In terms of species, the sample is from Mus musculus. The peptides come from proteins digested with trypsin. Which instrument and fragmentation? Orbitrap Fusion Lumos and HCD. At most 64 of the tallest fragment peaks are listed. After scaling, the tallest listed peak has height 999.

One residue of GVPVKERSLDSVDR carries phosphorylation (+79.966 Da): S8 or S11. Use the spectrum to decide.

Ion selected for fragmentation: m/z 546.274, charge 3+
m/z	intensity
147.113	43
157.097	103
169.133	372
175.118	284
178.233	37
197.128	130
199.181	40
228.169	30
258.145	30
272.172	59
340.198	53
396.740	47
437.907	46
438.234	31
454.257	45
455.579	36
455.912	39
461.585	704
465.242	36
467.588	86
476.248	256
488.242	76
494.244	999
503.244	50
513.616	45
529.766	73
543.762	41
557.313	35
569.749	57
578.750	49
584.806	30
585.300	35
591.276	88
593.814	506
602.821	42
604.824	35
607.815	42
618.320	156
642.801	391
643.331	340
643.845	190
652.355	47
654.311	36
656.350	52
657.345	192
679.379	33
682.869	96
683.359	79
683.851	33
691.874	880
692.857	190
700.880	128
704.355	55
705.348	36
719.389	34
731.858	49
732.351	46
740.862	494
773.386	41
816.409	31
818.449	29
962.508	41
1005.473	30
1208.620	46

Looking at y4 at 476.248, y5 at 591.276 and y6 at 704.355, the match is with S8, not with S11. The site is S8, and the peptide is written GVPVKERS[Phospho]LDSVDR.

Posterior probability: 0.99
Explained peaks:
157.097  b2
169.133  VP-28 internal
175.118  y1
197.128  VP internal
228.169  VK internal
258.145  KE internal
465.242  y8-98(2+)
476.248  y4
494.244  y12(3+)
513.616  parent-98(3+)
529.766  y9-98(2+)
569.749  y9-18(2+)
578.750  y9(2+)
591.276  y5
593.814  y10-98(2+)
642.801  y10(2+)
682.869  b13-98(2+)
691.874  y12-98(2+)
704.355  y6
731.858  b13(2+)
732.351  y12-17(2+)
740.862  y12(2+)
773.386  y7-98